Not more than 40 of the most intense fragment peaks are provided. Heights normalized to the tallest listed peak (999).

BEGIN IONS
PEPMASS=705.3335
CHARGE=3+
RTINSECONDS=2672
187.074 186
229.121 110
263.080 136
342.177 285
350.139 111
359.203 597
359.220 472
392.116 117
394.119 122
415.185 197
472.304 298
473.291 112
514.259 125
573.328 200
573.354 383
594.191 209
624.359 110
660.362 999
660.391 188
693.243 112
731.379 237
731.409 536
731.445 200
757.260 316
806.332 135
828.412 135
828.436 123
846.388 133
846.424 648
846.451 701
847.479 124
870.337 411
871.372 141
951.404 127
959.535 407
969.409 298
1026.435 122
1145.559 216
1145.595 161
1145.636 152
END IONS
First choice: AMM[Oxidation]DEYLVGEIDASTIPSR
Estimated probability: 0.65
Alternatives: AM[Oxidation]MDEYLVGEIDASTIPSR, probability 0.35
Positional isomers that this scan does not fully resolve.
Protein match: Cytochrome b5 (LOC100381910, B6T7Z2) | Protein positions: 67-85 | Precursor neutral mass: 2112.979 Da
Peak annotations for the leading candidate:
- 187.074: int(GE)
- 229.121: int(ID)
- 342.177: y3-NH3
- 359.203: y3
- 392.116: int(M[Oxidation]DE)
- 415.185: int(GEID)
- 472.304: y4
- 573.328: y5
- 594.191: b5
- 660.362: y6
- 731.409: y7
- 757.260: b6
- 806.332: b7-CH4SO
- 828.412: y8-H2O
- 846.424: y8
- 870.337: b7
- 951.404: b8-H2O
- 959.535: y9
- 969.409: b8
- 1026.435: b9
- 1145.595: y11

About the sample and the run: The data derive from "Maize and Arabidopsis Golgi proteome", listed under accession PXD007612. The study covers Arabidopsis thaliana and Zea mays. The study compares the proteomes of ER and Golgi membranes isolated by flotation centrifugation from etiolated maize coleoptiles and young Arabidopsis leaves, focusing on cell wall synthesis enzymes. Maize Golgi membranes were further separated by free-flow electrophoresis into fractions to examine how the proteins are distributed across them. Sucrose-gradient flotation centrifugation of membranes, optional free-flow electrophoresis fractionation, acetone precipitation, overnight trypsin digestion; nanoLC on C18 ChromXP trap and analytical columns (120 min) coupled to a TripleTOF 5600 plus. Enzymatic digestion was performed using trypsin. Acquired on TripleTOF 5600.